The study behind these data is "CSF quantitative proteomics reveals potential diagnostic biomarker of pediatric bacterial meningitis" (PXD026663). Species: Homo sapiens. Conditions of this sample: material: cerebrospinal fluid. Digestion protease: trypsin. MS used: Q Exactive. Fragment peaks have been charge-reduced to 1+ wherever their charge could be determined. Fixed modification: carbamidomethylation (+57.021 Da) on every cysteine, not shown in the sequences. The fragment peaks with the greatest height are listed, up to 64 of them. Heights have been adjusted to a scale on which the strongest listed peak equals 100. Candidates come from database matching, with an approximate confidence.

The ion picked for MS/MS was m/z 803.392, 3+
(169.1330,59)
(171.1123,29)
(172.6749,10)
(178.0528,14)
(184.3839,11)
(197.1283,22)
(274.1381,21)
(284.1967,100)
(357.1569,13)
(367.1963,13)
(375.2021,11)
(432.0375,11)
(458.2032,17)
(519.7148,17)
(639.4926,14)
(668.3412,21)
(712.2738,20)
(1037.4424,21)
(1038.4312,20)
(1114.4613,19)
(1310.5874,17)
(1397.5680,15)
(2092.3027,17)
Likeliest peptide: GLLFPVCTPLPVEGELCHDPAS
Probability: 0.60
Ions assigned: 274.1381 = y3, 1114.4613 = y10, 1310.5874 = y12, 171.1123 = b2, 284.1967 = b3, 357.1569 = internal-PVC, 458.2032 = internal-PVCT, 668.3412 = internal-PVCTPL